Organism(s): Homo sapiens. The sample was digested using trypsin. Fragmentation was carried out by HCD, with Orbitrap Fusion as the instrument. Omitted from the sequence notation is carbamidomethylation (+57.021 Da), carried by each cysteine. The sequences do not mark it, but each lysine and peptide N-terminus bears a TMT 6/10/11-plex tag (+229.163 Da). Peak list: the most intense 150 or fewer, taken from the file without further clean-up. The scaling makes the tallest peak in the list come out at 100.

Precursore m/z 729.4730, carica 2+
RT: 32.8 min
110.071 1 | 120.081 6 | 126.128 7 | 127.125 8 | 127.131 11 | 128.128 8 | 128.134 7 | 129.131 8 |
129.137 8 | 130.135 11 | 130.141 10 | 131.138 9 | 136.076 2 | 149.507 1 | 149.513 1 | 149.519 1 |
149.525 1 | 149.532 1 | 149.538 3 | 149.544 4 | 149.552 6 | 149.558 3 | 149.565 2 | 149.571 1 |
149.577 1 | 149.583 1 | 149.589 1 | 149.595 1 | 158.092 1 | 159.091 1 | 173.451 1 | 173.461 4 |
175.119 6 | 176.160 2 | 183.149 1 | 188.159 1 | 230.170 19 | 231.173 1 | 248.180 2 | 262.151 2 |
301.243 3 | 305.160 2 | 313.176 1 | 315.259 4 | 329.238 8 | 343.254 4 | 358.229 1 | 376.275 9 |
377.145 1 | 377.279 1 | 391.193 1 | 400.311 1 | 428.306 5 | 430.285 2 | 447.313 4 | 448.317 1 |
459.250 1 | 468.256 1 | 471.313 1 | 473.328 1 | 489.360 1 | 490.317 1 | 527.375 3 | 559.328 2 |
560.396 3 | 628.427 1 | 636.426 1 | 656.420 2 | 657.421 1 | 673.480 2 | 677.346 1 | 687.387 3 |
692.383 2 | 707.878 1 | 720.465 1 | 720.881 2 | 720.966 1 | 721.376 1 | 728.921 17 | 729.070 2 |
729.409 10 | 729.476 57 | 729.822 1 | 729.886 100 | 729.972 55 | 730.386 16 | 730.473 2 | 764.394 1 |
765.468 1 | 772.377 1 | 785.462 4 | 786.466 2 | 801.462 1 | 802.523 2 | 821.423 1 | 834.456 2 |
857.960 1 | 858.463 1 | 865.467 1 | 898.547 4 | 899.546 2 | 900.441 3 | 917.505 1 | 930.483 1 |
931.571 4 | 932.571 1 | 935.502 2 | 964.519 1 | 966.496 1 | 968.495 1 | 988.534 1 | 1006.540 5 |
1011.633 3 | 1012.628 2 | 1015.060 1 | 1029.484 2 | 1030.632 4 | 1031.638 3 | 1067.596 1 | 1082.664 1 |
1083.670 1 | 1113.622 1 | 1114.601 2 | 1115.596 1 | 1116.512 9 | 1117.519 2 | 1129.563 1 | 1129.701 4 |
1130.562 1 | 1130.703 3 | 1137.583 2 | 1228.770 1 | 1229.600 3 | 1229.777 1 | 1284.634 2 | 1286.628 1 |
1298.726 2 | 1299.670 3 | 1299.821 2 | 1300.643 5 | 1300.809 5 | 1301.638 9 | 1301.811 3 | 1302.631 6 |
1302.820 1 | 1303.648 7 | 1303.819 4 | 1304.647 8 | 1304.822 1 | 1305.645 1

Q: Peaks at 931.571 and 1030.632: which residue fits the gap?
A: Measured gap 99.061 versus residue mass 99.068: a match to valine (V).

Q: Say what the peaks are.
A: whole tag (230.170), reporter (130.135), reporter (127.131), reporter (130.141), reporter (131.138), y1 (376.275), reporter (127.125), reporter (128.128), reporter (129.131), reporter (129.137), b1 (329.238), reporter (128.134), reporter (126.128), b2 (428.306), y8 (1129.701), b6 (898.547), y2 (447.313), y7 (1030.632), y6 (931.571), b5 (785.462), a1 (301.243), b7 (1011.633), y3 (560.396), b3 (527.375), y8 iso1 (1130.703), y7 iso1 (1031.638), y5 (802.523), b4 (656.420), y2-NH3 (430.285), y4 (673.480), b7 iso1 (1012.628), b6 iso1 (899.546), b5 iso1 (786.466), b8 (1082.664), y6 iso1 (932.571), precursor-H2O(2+) (720.465), y1 iso1 (377.279), whole tag iso1 (231.173), b4 iso1 (657.421), b8 iso1 (1083.670), precursor-H2O(2+) iso1 (720.966), a2 (400.311), y2 iso1 (448.317), a4 (628.427)

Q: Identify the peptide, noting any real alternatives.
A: VVVEELLAK
Chance of being right: 0.99

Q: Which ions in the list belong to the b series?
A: b1, b2, b3, b4, b5, b6, b7 and b8.

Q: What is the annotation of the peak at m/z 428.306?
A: Peak at m/z 428.306, assigned b2: the first 2 residues (VV), charge 1+.

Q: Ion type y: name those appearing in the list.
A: y1, y2, y3, y4, y5, y6, y7 and y8.

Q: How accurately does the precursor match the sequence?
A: That is an error of +3.0 ppm, since the calculated m/z is 729.4708.